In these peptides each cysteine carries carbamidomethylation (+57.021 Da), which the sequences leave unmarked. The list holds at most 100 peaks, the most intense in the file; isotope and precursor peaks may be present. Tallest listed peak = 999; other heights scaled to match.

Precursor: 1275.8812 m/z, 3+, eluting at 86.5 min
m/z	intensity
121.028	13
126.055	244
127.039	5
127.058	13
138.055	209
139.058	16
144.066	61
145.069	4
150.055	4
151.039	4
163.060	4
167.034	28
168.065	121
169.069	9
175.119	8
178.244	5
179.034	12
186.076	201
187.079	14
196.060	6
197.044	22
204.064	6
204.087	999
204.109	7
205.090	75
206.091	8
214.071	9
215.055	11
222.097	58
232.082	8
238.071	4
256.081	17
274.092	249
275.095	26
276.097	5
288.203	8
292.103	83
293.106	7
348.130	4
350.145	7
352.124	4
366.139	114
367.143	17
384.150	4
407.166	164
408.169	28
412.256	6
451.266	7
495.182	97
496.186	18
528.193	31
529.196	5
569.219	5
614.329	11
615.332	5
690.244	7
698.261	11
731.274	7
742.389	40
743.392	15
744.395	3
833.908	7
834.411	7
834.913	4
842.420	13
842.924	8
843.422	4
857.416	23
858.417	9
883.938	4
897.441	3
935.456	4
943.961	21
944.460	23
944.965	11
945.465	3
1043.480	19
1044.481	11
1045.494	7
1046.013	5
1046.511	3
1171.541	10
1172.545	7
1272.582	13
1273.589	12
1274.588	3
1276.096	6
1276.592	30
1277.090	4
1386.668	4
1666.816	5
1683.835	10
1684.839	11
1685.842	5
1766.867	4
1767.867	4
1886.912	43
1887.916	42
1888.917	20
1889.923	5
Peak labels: y4 at 614.329; y5 +Q at 742.389; y6 +D at 857.416; y8 +GE at 1043.480; y10 +TQ at 1272.582; HexNAc fragment at 138.055; HexNAc fragment at 144.066; HexNAc-2H2O at 168.065; HexNAc-H2O at 186.076; HexNAc at 204.087; NeuAc-H2O at 274.092; NeuAc at 292.103; HexHexNAc at 366.139; Hex2HexNAc at 528.193; Y0^2 at 842.420; Y1^2 at 943.961; Y1 at 1886.912; HexNAc fragment 13C at 139.058; HexNAc fragment 13C at 145.069; HexNAc-2H2O 13C at 169.069; HexNAc-H2O 13C at 187.079; HexNAc 13C at 205.090; HexNAc 13C2 at 206.091; NeuAc-H2O 13C at 275.095; NeuAc-H2O 13C2 at 276.097; NeuAc 13C at 293.106; HexHexNAc 13C at 367.143; Hex2HexNAc 13C at 529.196; y4 13C at 615.332; y5 13C at 743.392; y5 13C2 at 744.395; Y0^2 13C at 842.924; Y0^2 13C2 at 843.422; y6 13C at 858.417; Y1^2 13C at 944.460; Y1^2 13C2 at 944.965; Y1^2 13C3 at 945.465; y8 13C at 1044.481; y10 13C at 1273.589; y10 13C2 at 1274.588; Y1 13C at 1887.916; Y1 13C2 at 1888.917; Y1 13C3 at 1889.923
Peptide candidates:
  LANLTQGEDQYYLR plus an N-glycan near 2142 Da; its composition is open | very likely, 90%
Precursor neutral mass: 3824.622 Da

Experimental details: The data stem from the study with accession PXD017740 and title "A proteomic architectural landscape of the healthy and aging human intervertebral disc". Biological source: Homo sapiens. Spatial proteomics of human lumbar intervertebral discs from a young and an aged cadaver, sampling 11 locations (outer and inner annulus fibrosus, nucleus pulposus and transition zone) across three disc levels to build a reference proteome and describe age-related changes. Recorded for this sample: material: intervertebral disc; extract: 4M guanidine hydrochloride extract, tryptic peptides; fraction: high pH reversed-phase fraction 2. Protease used: trypsin. Instrument and fragmentation method: Orbitrap Fusion Lumos, HCD.